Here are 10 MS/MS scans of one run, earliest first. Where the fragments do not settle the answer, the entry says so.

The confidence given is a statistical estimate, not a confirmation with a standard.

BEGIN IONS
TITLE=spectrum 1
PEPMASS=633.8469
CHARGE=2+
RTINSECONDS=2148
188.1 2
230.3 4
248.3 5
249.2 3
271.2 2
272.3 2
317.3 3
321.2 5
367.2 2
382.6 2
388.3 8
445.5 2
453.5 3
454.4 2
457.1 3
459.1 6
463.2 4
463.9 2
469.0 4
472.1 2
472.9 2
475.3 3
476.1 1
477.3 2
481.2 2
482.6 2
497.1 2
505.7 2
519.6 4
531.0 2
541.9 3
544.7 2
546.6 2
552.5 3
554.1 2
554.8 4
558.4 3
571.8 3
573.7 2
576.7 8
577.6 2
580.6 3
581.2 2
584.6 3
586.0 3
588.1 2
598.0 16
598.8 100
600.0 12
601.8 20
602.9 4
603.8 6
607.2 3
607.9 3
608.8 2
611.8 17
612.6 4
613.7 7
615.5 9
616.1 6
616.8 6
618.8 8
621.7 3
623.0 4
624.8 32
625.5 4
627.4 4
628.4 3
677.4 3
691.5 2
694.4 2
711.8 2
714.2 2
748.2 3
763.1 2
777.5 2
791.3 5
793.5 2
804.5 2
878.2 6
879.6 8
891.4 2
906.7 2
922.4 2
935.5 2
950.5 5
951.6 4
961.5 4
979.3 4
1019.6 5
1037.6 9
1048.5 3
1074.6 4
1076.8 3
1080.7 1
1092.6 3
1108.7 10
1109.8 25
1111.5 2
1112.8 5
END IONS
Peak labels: 691.5 -> y6, 879.6 -> y8, 950.5 -> y9, 317.3 -> b1, 388.3 -> b2, 475.3 -> b3, 677.4 -> b5, 1092.6 -> b9, 558.4 -> b4-H2O, 961.5 -> b8-H2O, 1074.6 -> b9-H2O, 624.8 -> p-H2O++
Interpretation: [TMT6plex]-SASTTNSTLR (0.98)
Precursor neutral mass: 1265.679 Da

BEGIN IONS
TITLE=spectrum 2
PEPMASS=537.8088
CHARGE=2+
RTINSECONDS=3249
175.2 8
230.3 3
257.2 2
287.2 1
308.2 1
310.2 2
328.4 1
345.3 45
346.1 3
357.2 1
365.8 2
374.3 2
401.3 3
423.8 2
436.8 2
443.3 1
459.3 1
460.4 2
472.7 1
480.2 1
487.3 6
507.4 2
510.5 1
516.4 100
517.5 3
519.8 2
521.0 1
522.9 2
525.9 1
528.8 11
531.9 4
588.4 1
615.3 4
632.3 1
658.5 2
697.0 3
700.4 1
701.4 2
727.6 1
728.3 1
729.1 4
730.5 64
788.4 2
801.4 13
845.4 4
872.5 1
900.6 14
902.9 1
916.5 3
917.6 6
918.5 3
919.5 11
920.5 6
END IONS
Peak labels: 175.2 -> y1, 345.3 -> y3, 487.3 -> b3, 615.3 -> b4, 730.5 -> b5, 801.4 -> b6, 900.6 -> b7, 528.8 -> p-H2O++
Interpretation: [TMT6plex]-SGLQDAVR (0.95)
Precursor neutral mass: 1073.603 Da

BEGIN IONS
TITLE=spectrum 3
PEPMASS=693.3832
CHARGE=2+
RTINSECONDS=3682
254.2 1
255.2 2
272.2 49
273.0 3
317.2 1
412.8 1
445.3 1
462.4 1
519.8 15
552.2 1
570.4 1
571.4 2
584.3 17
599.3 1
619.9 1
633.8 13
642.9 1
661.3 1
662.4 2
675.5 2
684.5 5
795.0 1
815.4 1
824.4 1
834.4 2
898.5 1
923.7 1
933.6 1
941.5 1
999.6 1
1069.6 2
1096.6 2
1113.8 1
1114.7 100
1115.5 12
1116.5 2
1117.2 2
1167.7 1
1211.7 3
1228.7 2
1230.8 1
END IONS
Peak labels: 272.2 -> y2, 1069.6 -> y10, 898.5 -> b7, 999.6 -> b8, 1114.7 -> b9, 1211.7 -> b10, 571.4 -> a4, 684.5 -> p-H2O++
Interpretation: [TMT6plex]-SPANVTVTDPR (0.80)
Precursor neutral mass: 1384.752 Da

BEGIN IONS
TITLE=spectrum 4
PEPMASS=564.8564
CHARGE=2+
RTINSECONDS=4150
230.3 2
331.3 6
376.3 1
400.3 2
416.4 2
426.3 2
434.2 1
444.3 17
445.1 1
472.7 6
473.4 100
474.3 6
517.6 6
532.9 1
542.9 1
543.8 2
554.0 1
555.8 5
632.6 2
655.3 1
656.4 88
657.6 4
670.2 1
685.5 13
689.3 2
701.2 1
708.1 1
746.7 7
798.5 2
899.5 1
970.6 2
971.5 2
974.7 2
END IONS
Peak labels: no ion series assigned
Interpretation: unassigned
Precursor neutral mass: 1127.698 Da

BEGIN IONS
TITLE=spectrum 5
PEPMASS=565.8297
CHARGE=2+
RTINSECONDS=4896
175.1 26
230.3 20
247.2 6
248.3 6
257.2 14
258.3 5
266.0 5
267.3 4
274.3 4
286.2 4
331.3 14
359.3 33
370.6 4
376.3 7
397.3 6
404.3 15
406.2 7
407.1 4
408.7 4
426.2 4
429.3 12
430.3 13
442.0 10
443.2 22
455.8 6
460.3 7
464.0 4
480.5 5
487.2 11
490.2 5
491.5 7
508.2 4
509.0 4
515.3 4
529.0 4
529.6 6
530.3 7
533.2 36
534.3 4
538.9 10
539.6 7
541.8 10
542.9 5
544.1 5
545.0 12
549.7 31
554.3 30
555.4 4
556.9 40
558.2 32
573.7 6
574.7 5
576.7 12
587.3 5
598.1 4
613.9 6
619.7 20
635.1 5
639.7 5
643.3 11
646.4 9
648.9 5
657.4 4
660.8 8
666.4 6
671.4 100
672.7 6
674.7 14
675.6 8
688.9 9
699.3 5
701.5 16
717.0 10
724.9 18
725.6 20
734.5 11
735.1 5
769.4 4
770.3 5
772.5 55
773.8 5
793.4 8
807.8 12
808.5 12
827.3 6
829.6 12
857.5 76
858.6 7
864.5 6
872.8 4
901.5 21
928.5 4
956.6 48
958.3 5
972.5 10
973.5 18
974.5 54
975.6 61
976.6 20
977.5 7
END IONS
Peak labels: 175.1 -> y1, 274.3 -> y2, 460.3 -> y3, 701.5 -> y6, 772.5 -> y7, 359.3 -> b1, 430.3 -> b2, 487.2 -> b3, 558.2 -> b4, 671.4 -> b5, 857.5 -> b6, 956.6 -> b7, 257.2 -> y2-NH3, 331.3 -> a1, 928.5 -> a7, 556.9 -> p-H2O++, 858.6 -> b6 M+1
Interpretation: [TMT6plex]-EAGALWVR (0.95)
Precursor neutral mass: 1129.645 Da

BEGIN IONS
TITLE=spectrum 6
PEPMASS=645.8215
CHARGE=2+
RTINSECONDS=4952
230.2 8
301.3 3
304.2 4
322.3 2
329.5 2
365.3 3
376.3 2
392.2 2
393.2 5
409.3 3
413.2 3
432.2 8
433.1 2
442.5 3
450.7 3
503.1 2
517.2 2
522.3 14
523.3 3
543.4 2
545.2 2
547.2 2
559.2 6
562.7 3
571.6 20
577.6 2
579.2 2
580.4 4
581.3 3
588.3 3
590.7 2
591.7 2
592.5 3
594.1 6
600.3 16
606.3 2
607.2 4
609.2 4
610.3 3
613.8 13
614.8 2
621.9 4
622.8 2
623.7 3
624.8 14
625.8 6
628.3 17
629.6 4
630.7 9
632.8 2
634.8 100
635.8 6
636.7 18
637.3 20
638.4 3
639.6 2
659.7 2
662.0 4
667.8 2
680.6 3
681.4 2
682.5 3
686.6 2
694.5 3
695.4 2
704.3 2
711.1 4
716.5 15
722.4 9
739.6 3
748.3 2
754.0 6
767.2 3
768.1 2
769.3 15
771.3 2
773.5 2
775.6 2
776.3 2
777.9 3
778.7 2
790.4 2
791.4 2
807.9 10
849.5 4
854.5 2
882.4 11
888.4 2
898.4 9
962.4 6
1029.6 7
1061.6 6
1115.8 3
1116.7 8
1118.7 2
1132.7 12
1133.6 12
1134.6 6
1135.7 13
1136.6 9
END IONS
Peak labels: 409.3 -> y3, 769.3 -> y6, 898.4 -> y7, 393.2 -> b1, 522.3 -> b2, 722.4 -> b4, 882.4 -> b5, 1029.6 -> b6, 1116.7 -> b7, 392.2 -> y3-NH3, 704.3 -> b4-H2O, 365.3 -> a1, 636.7 -> p-H2O++, 523.3 -> b2 M+1
Interpretation: [TMT6plex]-YESLC[Carbamidomethyl]FSR (0.95)
Precursor neutral mass: 1289.628 Da

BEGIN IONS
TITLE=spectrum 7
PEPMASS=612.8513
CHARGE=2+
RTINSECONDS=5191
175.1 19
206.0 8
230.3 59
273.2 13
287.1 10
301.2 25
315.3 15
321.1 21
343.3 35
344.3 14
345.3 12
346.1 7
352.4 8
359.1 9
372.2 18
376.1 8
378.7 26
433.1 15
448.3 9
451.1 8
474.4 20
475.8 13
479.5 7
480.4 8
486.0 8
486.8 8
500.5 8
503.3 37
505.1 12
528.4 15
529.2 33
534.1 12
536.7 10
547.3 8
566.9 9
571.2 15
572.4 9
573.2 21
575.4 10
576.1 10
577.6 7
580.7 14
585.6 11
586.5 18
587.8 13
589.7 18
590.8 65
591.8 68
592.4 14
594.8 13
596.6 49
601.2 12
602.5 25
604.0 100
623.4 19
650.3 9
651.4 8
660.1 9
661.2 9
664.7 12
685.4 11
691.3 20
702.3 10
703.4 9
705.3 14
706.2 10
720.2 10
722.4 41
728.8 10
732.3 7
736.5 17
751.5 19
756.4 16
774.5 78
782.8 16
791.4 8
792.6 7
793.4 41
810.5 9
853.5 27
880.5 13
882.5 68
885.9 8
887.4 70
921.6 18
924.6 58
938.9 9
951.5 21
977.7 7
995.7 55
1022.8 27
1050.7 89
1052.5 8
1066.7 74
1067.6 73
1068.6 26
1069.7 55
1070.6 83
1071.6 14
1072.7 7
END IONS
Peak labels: 175.1 -> y1, 623.4 -> y5, 722.4 -> y6, 853.5 -> y7, 924.6 -> y8, 301.2 -> b1, 372.2 -> b2, 503.3 -> b3, 774.5 -> b6, 887.4 -> b7, 1050.7 -> b8, 321.1 -> y2-NH3, 685.4 -> b5-H2O, 273.2 -> a1, 604.0 -> p-H2O++
Interpretation: [TMT6plex]-AAMVTAIYR (0.95)
Precursor neutral mass: 1223.688 Da

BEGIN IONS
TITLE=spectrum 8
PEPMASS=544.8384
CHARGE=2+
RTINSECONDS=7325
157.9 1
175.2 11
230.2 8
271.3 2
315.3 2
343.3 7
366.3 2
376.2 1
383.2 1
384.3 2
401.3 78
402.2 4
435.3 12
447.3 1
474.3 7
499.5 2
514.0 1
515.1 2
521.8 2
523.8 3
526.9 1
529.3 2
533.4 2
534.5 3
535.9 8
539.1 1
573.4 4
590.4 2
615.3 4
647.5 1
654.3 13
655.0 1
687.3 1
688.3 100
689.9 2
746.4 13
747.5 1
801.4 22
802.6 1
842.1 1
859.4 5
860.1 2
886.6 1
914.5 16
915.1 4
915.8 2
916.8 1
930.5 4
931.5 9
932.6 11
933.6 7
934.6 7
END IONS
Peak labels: 175.2 -> y1, 401.3 -> y3, 615.3 -> y5, 746.4 -> y6, 343.3 -> b1, 474.3 -> b2, 573.4 -> b3, 688.3 -> b4, 801.4 -> b5, 914.5 -> b6, 271.3 -> y2-NH3, 315.3 -> a1, 535.9 -> p-H2O++, 402.2 -> y3 M+1, 747.5 -> y6 M+1
Interpretation: [TMT6plex]-LMVDLLR (0.95)
Precursor neutral mass: 1087.662 Da

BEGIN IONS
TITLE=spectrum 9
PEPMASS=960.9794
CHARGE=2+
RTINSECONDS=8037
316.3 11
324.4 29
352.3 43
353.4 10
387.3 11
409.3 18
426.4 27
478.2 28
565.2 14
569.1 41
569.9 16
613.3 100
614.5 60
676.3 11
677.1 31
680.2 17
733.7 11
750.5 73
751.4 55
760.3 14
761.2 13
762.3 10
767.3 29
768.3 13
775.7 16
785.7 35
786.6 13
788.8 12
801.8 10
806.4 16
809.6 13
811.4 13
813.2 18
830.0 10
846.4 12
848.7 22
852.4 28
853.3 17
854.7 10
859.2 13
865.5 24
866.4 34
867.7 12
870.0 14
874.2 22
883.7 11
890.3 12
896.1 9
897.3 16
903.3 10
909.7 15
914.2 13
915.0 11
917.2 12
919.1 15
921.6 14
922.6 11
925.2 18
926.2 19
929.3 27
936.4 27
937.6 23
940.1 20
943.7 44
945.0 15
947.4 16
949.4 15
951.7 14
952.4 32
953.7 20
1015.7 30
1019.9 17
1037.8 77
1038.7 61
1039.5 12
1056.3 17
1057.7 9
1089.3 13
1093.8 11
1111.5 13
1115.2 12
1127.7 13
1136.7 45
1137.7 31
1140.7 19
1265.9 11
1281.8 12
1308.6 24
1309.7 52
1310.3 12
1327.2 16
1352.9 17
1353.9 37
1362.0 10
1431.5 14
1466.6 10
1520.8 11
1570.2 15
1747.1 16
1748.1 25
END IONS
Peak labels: no ion series assigned
Interpretation: no confident match
Precursor neutral mass: 1919.944 Da

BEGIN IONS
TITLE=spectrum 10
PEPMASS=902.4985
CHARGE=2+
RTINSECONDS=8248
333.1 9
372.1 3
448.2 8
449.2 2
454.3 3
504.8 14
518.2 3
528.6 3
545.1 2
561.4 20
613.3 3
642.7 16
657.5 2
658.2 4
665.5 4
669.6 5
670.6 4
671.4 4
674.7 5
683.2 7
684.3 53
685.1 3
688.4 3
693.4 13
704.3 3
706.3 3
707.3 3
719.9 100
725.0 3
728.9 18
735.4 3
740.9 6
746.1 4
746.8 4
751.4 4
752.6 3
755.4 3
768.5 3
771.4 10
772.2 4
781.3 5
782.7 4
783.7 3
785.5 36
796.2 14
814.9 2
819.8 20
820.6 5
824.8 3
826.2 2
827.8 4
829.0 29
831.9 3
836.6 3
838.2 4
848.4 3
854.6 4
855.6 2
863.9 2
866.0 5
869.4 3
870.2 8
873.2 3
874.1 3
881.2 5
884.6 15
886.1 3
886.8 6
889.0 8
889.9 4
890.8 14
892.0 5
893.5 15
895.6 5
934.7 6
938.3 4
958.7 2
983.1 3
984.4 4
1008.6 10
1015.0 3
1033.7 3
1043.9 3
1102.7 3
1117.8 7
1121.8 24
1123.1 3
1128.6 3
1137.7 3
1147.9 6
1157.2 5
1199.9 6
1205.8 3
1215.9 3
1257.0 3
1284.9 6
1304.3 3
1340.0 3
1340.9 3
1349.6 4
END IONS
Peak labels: 683.2 -> y6, 895.6 -> b6, 504.8 -> b7++, 1121.8 -> b8, 561.4 -> b8++, 693.4 -> b10++, 728.9 -> b11++, 785.5 -> b12++, 829.0 -> b13++, 684.3 -> b10-H2O++, 719.9 -> b11-H2O++, 768.5 -> a5, 796.2 -> y7 or b5, 1008.6 -> y9 or b7, 893.5 -> p-H2O++
Interpretation: [TMT6plex]-GQLHMVLIYTALSE (0.95)
Precursor neutral mass: 1802.982 Da

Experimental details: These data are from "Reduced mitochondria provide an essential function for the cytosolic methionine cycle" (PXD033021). The material is from Paratrimastix pyriformis. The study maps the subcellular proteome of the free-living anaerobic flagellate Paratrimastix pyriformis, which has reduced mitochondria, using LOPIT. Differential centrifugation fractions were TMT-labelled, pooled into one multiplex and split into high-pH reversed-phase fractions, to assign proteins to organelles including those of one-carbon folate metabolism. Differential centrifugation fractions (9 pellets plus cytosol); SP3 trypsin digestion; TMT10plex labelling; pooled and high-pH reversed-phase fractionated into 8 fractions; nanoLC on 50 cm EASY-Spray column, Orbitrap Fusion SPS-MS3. Cleavage enzyme: trypsin. Peptides were fragmented with CID and the spectra were recorded on Orbitrap Fusion. The fragment scans are low resolution (about ±0.5 m/z).